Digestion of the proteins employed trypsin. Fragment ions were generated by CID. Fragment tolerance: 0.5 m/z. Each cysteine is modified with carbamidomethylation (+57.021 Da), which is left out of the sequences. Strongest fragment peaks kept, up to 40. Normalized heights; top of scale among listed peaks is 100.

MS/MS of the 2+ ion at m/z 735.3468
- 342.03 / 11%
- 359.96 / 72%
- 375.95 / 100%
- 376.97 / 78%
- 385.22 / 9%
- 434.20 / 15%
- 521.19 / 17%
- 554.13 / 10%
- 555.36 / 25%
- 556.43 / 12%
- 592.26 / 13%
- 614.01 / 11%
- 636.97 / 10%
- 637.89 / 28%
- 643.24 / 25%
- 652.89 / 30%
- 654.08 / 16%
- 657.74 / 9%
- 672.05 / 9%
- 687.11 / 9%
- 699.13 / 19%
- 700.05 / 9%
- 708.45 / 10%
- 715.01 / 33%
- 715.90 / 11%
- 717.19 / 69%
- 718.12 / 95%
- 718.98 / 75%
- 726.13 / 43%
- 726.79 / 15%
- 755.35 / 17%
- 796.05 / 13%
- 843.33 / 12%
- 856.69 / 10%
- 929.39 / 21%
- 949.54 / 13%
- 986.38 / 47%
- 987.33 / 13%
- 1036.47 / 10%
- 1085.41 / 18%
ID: AALEVGSSYASGDSR (confidence 99%)
PTMs: none | Molecular formula: C60H96N18O25 | Calculated mass: 1468.6794 Da | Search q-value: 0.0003 | Order not fixed by the main ion series: A1-E4, G12-R15
Explained peaks:
- 342.03 / 11% [n/a]
- 359.96 / 72% [n/a]
- 375.95 / 100% [n/a]
- 376.97 / 78% [n/a]
- 385.22 / 9% [b4]
- 434.20 / 15% [y4]
- 521.19 / 17% [y5]
- 554.13 / 10% [n/a]
- 555.36 / 25% [n/a]
- 556.43 / 12% [n/a]
- 592.26 / 13% [y6]
- 614.01 / 11% [n/a]
- 636.97 / 10% [n/a]
- 637.89 / 28% [n/a]
- 643.24 / 25% [n/a]
- 652.89 / 30% [n/a]
- 654.08 / 16% [n/a]
- 657.74 / 9% [n/a]
- 672.05 / 9% [n/a]
- 687.11 / 9% [n/a]
- 699.13 / 19% [n/a]
- 700.05 / 9% [n/a]
- 708.45 / 10% [n/a]
- 715.01 / 33% [n/a]
- 715.90 / 11% [n/a]
- 717.19 / 69% [n/a]
- 718.12 / 95% [n/a]
- 718.98 / 75% [n/a]
- 726.13 / 43% [precursor-18^2]
- 726.79 / 15% [n/a]
- 755.35 / 17% [y7]
- 796.05 / 13% [n/a]
- 843.33 / 12% [n/a]
- 856.69 / 10% [n/a]
- 929.39 / 21% [y9]
- 949.54 / 13% [b10]
- 986.38 / 47% [y10]
- 987.33 / 13% [y10 isotope]
- 1036.47 / 10% [b11]
- 1085.41 / 18% [y11]